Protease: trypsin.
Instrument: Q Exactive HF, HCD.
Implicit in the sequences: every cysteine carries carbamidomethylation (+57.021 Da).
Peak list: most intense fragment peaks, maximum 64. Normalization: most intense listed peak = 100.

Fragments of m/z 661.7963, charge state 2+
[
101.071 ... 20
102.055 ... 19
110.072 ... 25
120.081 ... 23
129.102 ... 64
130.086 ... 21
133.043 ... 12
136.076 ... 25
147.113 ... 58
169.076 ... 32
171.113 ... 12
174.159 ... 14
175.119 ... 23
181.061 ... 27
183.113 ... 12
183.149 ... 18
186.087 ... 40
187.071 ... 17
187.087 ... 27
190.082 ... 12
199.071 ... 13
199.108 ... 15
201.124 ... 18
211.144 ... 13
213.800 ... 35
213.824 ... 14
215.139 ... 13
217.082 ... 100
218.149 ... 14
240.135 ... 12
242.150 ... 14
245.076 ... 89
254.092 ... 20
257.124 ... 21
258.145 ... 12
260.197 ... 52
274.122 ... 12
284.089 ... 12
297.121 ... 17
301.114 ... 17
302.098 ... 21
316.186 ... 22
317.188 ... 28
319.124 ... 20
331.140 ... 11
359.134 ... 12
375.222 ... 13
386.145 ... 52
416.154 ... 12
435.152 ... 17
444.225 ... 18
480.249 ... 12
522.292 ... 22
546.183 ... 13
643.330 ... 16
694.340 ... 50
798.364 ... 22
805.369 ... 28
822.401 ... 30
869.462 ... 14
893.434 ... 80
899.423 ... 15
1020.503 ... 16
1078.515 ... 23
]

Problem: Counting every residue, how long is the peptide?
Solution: Peptide length = 12 residues.

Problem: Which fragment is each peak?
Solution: 147.11 [y_1] | 260.20 [y_2] | 375.22 [y_3] | 522.29 [y_4] | 694.34 [y_6] | 822.40 [y_7] | 893.43 [y_8] | 1078.52 [y_10] | 245.08 [b_2] | 302.10 [b_3] | 129.10 [y_1-18] | 130.09 [y_1-17] | 805.37 [y_7-17] | 284.09 [b_3-18] | 217.08 [a_2] | 257.12 [GQA internal] | 301.11 [QGD internal] | 435.15 [GDFD internal] | 101.07 [Imm-Q] | 102.06 [Imm-E] | 120.08 [Imm-F]

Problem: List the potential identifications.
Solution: DEGQAQGDFDIK, very strong, 99%